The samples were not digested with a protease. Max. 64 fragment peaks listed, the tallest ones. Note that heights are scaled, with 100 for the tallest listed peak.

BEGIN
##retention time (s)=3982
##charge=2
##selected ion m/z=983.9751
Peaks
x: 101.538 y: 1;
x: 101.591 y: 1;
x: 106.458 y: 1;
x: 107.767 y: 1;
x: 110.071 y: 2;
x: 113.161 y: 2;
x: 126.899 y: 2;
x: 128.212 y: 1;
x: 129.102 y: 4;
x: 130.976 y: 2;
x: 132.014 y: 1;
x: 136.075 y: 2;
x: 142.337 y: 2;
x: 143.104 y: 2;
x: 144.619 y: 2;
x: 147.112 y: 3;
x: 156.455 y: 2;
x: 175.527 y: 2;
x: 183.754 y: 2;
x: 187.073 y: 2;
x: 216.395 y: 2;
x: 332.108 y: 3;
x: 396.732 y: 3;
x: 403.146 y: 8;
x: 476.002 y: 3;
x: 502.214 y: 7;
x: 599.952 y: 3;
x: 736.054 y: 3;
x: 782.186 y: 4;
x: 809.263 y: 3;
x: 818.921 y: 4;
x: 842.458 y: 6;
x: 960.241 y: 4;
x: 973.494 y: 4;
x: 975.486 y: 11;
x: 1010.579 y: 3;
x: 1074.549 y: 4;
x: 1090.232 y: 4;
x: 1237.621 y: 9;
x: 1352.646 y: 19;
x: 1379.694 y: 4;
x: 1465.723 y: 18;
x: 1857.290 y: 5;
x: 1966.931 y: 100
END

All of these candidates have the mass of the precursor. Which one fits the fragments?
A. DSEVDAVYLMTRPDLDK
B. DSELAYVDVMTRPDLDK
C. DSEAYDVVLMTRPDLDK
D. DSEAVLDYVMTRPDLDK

DSEAVLDYVMTRPDLDK, candidate D. The matched b and y ions number 3 for A, 4 for B, 4 for C and 9 for D.

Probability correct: 0.99
Marked peaks:
1966.931 → prec
1352.646 → y11
1465.723 → y12
975.486 → y8
1237.621 → y10
403.146 → b4
502.214 → b5
129.102 → y1-H2O
1074.549 → y9
332.108 → b3
147.112 → y1
136.075 → Y immonium